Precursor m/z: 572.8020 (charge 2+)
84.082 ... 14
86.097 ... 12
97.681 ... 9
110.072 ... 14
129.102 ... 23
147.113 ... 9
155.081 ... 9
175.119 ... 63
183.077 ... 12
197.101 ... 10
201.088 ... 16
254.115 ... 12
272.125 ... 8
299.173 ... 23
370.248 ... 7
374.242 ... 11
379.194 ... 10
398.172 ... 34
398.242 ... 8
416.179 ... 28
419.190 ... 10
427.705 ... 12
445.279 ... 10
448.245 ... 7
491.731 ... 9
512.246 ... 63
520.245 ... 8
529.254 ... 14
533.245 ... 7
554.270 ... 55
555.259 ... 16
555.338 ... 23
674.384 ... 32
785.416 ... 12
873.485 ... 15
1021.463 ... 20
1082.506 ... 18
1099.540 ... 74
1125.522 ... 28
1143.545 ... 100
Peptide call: EAAAQTQAQVK - near certain, 99%
Mass error: +0.9 ppm | Share of listed intensity explained: 20% | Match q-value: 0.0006 | Source protein: 3D-(3,5/4)-trihydroxycyclohexane-1,2-dione acylhydrolase (Decyclizing) (iolD, A0A7H8UE90) | Protein positions: 626-636 | Organism: Enterobacter cloacae | Measured neutral mass: 1143.589 Da
Peak labels: 84.082 (immonium K-NH3), 129.102 (y1-H2O), 147.113 (y1), 183.077 (b2-H2O), 201.088 (b2), 254.115 (b3-H2O), 272.125 (b3), 374.242 (y3), 445.279 (y4), 674.384 (y6), 785.416 (y7-NH3), 873.485 (y8)

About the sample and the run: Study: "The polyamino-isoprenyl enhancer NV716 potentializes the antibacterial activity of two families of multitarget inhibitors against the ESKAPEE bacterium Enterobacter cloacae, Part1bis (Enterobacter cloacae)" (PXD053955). The specimen is from Enterobacter cloacae. Recorded for this sample: strain: ATCC 23355; material: cell lysate; extract: streptavidin enrichment of click-labelled proteins. Proteins were subjected to digestion with trypsin. Instrument = Q Exactive Plus. Note that fragments of known charge are reported as if singly charged.